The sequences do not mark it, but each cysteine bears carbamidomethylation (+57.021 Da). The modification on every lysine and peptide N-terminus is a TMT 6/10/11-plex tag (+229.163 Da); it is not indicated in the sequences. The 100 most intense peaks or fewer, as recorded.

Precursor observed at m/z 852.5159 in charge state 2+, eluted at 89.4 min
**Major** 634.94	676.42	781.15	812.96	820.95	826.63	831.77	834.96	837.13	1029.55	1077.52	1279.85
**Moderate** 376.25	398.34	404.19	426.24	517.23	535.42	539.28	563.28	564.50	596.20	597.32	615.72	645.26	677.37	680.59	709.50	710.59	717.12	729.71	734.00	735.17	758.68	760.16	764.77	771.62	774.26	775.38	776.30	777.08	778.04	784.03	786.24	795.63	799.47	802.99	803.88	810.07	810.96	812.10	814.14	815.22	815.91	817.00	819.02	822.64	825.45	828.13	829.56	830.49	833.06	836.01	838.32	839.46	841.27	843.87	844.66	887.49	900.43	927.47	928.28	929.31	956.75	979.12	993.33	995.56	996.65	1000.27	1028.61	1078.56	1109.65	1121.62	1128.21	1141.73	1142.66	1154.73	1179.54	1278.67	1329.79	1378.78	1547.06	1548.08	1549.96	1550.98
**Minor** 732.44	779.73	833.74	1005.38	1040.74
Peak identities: 376.25 (y1 +K), 539.28 (y2 +Y), 596.20 (y3 +G), 709.50 (y4 +L), 927.47 (y6 +AF), 1028.61 (y7 +T), 1141.73 (y8 +L), 1278.67 (y9 +H), 426.24 (b2 +PV), 563.28 (b3 +H), 676.42 (b4 +L), 995.56 (b7 +TAF), 839.46 (y5-17), 830.49 (b6-18), 398.34 (a2), 535.42 (a3), 597.32 (y3+i), 677.37 (b4+i)
First choice: PVHLTAFLGYK (confidence 90%)
PTMs: only the fixed ones
Elemental formula: C77[13C]8H132N16[15N]2O18
Error: -0.2 ppm
Matched intensity: 16%
Bond coverage: 8 of 10
Neutral mass: 1703.017 Da
Order taken from the database: P1-V2, A6-F7

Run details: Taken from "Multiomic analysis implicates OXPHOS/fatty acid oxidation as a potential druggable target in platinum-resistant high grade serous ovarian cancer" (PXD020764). Sample: Homo sapiens. Experimental condition: material: cells; health: high grade serous ovarian cancer; extract: acetyl-lysine peptide enrichment (acetylome); multiplexed conditions: cell line pairs (platinum-sensitive and resistant), carboplatin 8 h, 24 h or vehicle, plus bridge channel. Enzymatic digestion was performed using trypsin. Spectra were recorded on Orbitrap Fusion using CID fragmentation. MS2 resolution: low (0.5 m/z tolerance).